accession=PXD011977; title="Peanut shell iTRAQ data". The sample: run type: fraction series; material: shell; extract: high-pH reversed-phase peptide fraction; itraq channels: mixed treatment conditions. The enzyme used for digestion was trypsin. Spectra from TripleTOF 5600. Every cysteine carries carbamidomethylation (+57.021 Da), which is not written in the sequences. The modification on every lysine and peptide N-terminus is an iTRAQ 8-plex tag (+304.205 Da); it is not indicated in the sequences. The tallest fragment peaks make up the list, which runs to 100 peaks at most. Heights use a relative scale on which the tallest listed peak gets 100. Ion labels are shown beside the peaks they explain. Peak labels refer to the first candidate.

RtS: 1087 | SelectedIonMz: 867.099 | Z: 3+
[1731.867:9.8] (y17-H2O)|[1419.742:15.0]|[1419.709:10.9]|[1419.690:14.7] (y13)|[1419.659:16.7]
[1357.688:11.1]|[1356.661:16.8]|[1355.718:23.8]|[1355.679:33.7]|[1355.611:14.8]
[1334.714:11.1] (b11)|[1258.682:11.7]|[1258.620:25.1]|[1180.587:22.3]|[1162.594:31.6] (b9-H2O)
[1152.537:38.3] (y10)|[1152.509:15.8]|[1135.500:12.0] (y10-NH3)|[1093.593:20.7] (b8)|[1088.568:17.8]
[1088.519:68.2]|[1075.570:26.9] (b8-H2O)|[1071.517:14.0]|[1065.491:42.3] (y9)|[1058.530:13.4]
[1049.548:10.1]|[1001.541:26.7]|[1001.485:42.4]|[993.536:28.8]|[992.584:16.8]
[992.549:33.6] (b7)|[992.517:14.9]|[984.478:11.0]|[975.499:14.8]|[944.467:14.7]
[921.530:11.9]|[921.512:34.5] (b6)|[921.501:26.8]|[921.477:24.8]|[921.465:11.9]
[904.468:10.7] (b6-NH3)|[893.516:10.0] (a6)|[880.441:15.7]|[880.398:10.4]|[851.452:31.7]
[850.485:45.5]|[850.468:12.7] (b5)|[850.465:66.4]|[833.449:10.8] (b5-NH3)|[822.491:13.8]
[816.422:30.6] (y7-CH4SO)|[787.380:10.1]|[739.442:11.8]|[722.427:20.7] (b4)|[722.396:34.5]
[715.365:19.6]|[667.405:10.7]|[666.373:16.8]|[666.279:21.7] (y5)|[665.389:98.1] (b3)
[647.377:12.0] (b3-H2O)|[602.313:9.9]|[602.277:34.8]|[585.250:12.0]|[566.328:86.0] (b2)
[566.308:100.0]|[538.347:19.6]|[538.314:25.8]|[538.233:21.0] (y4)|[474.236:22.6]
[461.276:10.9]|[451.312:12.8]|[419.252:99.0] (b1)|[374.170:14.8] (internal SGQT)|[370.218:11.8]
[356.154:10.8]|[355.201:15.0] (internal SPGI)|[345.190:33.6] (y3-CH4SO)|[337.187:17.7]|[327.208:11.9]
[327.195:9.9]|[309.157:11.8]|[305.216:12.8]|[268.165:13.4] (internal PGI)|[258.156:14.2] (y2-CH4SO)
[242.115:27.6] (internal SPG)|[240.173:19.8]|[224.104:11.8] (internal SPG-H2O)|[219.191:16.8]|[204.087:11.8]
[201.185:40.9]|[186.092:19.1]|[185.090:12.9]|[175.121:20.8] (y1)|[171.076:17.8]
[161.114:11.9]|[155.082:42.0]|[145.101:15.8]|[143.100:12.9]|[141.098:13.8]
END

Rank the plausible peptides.
NFVGQAATSPGISGQTIQESM[Oxidation]R, 99%

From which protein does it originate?
2-oxoglutarate dehydrogenase, mitochondrial (Ahy_A04g017206, A0A445DAD3), residues 108 to 129.